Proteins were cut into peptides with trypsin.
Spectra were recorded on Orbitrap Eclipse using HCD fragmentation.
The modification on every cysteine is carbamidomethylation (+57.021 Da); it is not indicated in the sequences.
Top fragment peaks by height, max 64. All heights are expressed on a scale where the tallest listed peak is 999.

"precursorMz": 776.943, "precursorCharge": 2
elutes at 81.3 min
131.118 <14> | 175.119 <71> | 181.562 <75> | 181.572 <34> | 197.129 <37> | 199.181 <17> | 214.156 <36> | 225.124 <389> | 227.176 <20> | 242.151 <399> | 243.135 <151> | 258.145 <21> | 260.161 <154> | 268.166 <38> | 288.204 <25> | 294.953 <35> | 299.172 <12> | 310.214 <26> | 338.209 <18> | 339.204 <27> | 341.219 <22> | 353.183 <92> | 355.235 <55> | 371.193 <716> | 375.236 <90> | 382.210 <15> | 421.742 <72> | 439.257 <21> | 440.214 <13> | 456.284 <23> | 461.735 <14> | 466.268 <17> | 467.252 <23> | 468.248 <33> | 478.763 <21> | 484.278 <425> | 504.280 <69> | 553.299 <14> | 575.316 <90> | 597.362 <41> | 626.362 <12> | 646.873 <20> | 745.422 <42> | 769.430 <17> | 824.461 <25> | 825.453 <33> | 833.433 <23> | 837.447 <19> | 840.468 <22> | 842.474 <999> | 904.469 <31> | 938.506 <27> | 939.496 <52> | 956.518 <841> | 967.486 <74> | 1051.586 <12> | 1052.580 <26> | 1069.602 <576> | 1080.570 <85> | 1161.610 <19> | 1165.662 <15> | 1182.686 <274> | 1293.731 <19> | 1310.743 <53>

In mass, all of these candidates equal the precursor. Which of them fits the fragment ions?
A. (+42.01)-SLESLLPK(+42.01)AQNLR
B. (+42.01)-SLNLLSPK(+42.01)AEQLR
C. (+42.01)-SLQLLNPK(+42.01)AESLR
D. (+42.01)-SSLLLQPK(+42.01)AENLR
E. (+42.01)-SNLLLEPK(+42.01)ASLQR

Option C: (+42.01)-SLQLLNPK(+42.01)AESLR.

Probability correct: 0.99
Fragment matches: [(175.119, "y1"), (288.204, "y2"), (375.236, "y3"), (504.280, "y4"), (575.316, "y5"), (745.422, "y6"), (842.474, "y7"), (421.742, "y7++"), (956.518, "y8"), (478.763, "y8++"), (1069.602, "y9"), (1182.686, "y10"), (1310.743, "y11"), (243.135, "b2"), (371.193, "b3"), (484.278, "b4"), (597.362, "b5"), (824.461, "y7-H2O"), (825.453, "y7-NH3"), (938.506, "y8-H2O"), (939.496, "y8-NH3"), (1051.586, "y9-H2O"), (1052.580, "y9-NH3"), (1165.662, "y10-NH3"), (646.873, "y11-H2O++"), (225.124, "b2-H2O"), (353.183, "b3-H2O"), (466.268, "b4-H2O"), (467.252, "b4-NH3"), (1161.610, "b10-NH3"), (456.284, "a4"), (199.181, "LL-CO internal"), (214.156, "LQ-CO internal"), (227.176, "LL internal"), (242.151, "LQ internal"), (268.166, "PK(+42.01) internal"), (339.204, "PK(+42.01)A internal"), (341.219, "LLN internal"), (355.235, "LQL internal"), (382.210, "NPK(+42.01) internal"), (468.248, "PK(+42.01)AE internal")]